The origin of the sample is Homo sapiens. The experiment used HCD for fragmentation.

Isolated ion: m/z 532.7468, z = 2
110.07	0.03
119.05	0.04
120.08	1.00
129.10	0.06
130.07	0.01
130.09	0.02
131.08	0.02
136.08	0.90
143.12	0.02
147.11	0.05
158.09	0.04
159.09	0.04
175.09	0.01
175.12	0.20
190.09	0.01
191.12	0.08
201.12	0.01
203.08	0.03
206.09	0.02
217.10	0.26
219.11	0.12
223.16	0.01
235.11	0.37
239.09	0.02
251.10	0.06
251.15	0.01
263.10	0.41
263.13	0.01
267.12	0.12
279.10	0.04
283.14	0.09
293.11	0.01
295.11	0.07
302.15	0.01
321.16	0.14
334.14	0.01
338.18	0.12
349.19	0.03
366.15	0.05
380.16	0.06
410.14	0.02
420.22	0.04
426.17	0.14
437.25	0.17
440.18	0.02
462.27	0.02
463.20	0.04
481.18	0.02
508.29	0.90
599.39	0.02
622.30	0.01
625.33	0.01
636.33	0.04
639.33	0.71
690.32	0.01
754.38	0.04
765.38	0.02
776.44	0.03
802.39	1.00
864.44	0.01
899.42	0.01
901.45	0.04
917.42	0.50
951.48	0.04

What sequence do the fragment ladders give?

The 2+ precursor ion, m/z 532.7468, has neutral mass 1063.479 Da.

The y series is read from the C-terminus and starts from water plus a proton (19.018):
y1 175.12: +156.10 = R
y2 338.18: +163.06 = Y
y3 437.25: +99.07 = V
y4 508.29: +71.04 = A
y5 639.33: +131.04 = M
y6 802.39: +163.06 = Y
y7 917.42: +115.03 = D
From the end of the y ladder to the whole peptide (MH+): 147.07 = F

Reading from the N-terminal end, the b series starts at a proton (1.007):
b2 263.10: +262.09 = possibly D + F, or M + M
b3 426.17: +163.07 = Y

The peptide that matches is FDYMAVYR, with a calculated mass of 1063.480 Da.

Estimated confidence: 99%
Assigned peaks:
| m/z | ion |
|---|---|
| 802.39 | y6 |
| 120.08 | Imm-F |
| 508.29 | y4 |
| 136.08 | Imm-Y |
| 639.33 | y5 |
| 917.42 | y7 |
| 263.10 | b2 |
| 235.11 | a2 |
| 175.12 | y1 |
| 437.25 | y3 |
| 321.16 | y2-NH3 |
| 426.17 | b3 |
| 267.12 | int. YM-CO |
| 338.18 | y2 |
| 295.11 | int. YM |
| 251.10 | int. DY-CO |
| 366.15 | int. YMA |
| 158.09 | y1-NH3 |
| 279.10 | int. DY |
| 420.22 | y3-NH3 |
| 203.08 | int. MA |
| 410.14 | int. DYM |
| 481.18 | int. DYMA |
| 302.15 | int. MAV |
| 622.30 | y5-NH3 |